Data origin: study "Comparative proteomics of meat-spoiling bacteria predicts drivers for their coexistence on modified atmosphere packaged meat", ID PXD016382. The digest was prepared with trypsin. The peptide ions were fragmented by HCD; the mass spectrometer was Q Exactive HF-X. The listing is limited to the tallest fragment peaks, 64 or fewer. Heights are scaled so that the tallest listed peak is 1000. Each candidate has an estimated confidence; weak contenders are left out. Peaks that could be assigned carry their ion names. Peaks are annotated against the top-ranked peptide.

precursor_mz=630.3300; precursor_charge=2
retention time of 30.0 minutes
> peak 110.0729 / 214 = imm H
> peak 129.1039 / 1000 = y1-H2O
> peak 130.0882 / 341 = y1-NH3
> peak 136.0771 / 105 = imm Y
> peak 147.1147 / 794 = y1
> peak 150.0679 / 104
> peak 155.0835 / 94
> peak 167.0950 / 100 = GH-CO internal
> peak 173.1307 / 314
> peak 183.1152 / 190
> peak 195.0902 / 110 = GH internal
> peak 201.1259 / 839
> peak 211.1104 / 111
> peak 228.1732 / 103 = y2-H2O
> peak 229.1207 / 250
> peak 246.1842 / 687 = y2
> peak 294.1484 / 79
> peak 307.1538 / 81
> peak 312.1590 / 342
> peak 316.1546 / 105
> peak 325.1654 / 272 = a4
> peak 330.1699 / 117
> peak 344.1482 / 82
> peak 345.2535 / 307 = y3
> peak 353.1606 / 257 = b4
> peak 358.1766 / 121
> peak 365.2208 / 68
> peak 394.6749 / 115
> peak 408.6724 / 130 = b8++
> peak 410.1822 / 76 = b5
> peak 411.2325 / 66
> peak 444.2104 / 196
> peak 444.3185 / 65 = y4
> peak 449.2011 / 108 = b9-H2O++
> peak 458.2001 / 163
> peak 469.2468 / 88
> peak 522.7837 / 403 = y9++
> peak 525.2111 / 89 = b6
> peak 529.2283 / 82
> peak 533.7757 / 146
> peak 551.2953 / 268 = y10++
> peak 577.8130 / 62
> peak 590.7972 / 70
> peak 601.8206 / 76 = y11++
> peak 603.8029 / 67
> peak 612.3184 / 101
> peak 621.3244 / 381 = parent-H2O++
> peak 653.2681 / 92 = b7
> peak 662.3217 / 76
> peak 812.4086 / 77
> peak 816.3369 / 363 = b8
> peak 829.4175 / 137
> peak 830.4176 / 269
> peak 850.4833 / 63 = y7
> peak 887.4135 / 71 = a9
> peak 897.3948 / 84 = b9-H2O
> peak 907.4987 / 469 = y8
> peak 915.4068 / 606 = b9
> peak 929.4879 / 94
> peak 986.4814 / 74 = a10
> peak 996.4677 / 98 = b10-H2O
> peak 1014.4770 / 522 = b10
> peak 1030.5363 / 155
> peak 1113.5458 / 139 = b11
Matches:
- GTGHGDQYVVVK	0.99
Elemental formula: C55H86N16O18 | Intensity explained: 64% | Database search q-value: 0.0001 | Protein: Chaperone protein DnaJ (C122C_0303, A0A9Q3SXK0) | Position in protein: 255-266 | Organism: Leuconostoc gasicomitatum | Neutral mass: 1258.645 Da